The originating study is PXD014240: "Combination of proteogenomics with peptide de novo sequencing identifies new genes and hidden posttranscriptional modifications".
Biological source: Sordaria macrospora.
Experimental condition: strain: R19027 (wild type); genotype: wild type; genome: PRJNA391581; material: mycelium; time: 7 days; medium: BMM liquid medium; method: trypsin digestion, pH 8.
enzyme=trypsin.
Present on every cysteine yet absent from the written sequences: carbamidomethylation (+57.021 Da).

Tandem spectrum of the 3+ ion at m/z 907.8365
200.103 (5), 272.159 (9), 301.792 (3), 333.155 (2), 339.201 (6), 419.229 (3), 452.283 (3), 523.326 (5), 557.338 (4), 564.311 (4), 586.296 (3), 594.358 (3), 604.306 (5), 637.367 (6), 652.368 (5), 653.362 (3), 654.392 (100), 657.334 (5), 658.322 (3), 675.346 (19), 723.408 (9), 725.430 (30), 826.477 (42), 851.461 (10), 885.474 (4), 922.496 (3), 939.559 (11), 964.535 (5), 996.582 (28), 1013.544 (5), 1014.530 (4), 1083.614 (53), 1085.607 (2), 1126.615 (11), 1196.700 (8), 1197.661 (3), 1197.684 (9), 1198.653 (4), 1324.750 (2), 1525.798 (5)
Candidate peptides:
* SALFGQAPIQLAEAQISGLTAPPATLR: almost certain
Modifications: none | Formula: C122H201N33O37 | Calculated mass: 2720.4861 Da | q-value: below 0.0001
Labelled peaks: int(QA) 200.10, b_3 272.16, int(FGQ) 333.16, int(PIQ) 339.20, b_4 419.23, int(PIQL) 452.28, int(PIQLA) 523.33, y_5 557.34, b_6-18 586.30, b_6 604.31, y_6-17 637.37, int(PIQLAE) 652.37, y_6 654.39, b_7-18 657.33, b_7-17 658.32, b_7 675.35, y_7 725.43, y_8 826.48, b_9 885.47, y_9 939.56, y_10 996.58, b_10 1013.54, y_11 1083.61, b_11 1126.62, y_12 1196.70, b_12 1197.66, y_13 1324.75, b_15 1525.80